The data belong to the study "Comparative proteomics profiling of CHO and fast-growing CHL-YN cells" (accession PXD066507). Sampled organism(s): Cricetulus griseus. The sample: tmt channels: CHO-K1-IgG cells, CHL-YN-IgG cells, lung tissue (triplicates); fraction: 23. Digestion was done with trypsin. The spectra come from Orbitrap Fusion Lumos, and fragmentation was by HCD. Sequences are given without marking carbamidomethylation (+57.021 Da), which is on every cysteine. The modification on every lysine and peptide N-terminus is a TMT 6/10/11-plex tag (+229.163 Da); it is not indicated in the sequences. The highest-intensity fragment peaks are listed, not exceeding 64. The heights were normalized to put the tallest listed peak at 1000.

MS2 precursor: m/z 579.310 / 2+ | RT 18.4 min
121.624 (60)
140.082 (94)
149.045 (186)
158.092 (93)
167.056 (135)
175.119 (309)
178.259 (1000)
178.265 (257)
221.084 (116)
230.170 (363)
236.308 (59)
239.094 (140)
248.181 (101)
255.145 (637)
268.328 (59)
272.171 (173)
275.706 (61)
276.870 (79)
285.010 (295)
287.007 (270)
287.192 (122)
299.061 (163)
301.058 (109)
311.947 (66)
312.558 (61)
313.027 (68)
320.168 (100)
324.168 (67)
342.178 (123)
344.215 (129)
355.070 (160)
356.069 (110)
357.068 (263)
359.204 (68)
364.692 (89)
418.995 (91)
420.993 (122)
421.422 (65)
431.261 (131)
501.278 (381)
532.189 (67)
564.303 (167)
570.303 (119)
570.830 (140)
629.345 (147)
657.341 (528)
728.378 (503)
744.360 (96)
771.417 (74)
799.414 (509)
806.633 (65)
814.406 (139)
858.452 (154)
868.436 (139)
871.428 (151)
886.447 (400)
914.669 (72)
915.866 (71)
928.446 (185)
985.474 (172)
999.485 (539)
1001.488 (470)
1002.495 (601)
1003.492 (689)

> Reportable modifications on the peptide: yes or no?
None.

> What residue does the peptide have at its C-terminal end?
R, that is, arginine.

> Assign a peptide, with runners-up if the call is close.
GGPSEAASPR, 99%

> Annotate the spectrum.
y1-NH3: 158.09
y1: 175.12
intact tag: 230.17
y2-NH3: 255.15
y2: 272.17
b1: 287.19
y3-NH3: 342.18
b2: 344.22
y3: 359.20
y5: 501.28
precursor-H2O(2+): 570.30
a5: 629.35
b5: 657.34
b6: 728.38
a7: 771.42
b7: 799.41
y8: 814.41
a8: 858.45
b8-H2O: 868.44
y9: 871.43
b8: 886.45